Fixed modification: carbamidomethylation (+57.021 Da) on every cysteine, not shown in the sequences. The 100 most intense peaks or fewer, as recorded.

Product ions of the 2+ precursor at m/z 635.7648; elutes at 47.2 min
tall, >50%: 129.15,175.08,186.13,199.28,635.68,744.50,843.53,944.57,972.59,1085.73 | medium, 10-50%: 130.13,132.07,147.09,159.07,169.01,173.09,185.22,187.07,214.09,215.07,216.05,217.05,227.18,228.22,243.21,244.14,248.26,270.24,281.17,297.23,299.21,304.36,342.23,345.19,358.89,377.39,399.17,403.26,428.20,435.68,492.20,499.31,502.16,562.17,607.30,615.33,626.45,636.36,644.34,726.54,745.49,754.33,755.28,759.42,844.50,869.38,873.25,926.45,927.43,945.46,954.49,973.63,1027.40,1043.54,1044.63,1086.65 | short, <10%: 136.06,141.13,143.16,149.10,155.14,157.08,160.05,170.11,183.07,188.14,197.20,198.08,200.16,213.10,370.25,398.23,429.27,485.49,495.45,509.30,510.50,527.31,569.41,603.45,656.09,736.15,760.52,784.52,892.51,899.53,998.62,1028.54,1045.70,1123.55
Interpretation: GWTGDFDDETK
Match confidence: probable
Not ruled out: nothing close
Mods: none
Formula: C55H75N13O22
Calculated mass: 1269.5150 Da
Precursor mass error: +0.1 ppm
Explained intensity: 16%
Cleavages seen: 9 of 10
Protein match: 3-hydroxybutyryl-CoA dehydrogenase (MSMEG_6791, A0R761)
Protein positions: 282-292
Measured neutral mass: 1269.515 Da
Peak identities:
m/z 129.15: y1-H2O
m/z 147.09: y1
m/z 159.07: W immonium
m/z 216.05: a2
m/z 244.14: b2
m/z 248.26: y2
m/z 304.36: y5^2
m/z 345.19: b3
m/z 377.39: y3
m/z 492.20: y4
m/z 607.30: y5
m/z 754.33: y6
m/z 869.38: y7
m/z 926.45: y8
m/z 1027.40: y9
m/z 1028.54: y9 13C

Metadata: The sample was obtained from Mycolicibacterium smegmatis. The sample: material: whole cells; medium: Middlebrook 7H9; time: mid-exponential phase (OD600 0.8); genotype: nagA deletion mutant. Digestion: trypsin. These spectra were measured on Orbitrap Fusion. Fragment masses are of low resolution, good to about 0.5 m/z.